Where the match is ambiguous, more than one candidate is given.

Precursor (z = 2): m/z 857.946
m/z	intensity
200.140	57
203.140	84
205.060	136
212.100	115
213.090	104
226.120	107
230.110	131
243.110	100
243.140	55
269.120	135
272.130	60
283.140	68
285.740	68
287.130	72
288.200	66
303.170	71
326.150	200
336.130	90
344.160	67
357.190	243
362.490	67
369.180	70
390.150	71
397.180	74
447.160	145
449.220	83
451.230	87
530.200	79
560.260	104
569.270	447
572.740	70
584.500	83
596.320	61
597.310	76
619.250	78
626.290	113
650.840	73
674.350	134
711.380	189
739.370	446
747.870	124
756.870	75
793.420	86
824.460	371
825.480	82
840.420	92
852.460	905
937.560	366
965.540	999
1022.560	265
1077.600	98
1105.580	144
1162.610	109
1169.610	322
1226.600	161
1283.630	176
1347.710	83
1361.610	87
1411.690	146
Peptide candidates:
#1 AERPDGLILGM[+15.9949]GGQTAL | 0.99
Modified residues: oxidation on M11
Calculated mass: 1713.8720 Da
Matched intensity: 56%
Backbone bonds with an ion: 12 of 16
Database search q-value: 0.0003
Source protein: Carbamoyl-phosphate synthase [ammonia], mitochondrial (Cps1, P07756)
Position in protein: 498-514
Peptide ends: one end was not made by the enzyme
Order taken from the database: A1-R3, P4-D5, A16-L17
Peak annotations:
203.140,y2 +AL
357.190,b3 +AER
569.270,b5 +PD
626.290,b6 +G
739.370,b7 +L
852.460,b8 +I
965.540,b9 +L
1022.560,b10 +G
1169.610,b11 +M[+15.9949]
1226.600,b12 +G
1283.630,b13 +G
1411.690,b14 +Q
756.870,b15^2 +T
747.870,b15-18^2
711.380,a7
824.460,a8
243.110,int. GGQ

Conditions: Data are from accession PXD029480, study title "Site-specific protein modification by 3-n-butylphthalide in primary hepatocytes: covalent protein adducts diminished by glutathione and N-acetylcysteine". The sample comes from Rattus norvegicus. Enzyme used for proteolysis: trypsin. The measurements were made on Q Exactive HF-X.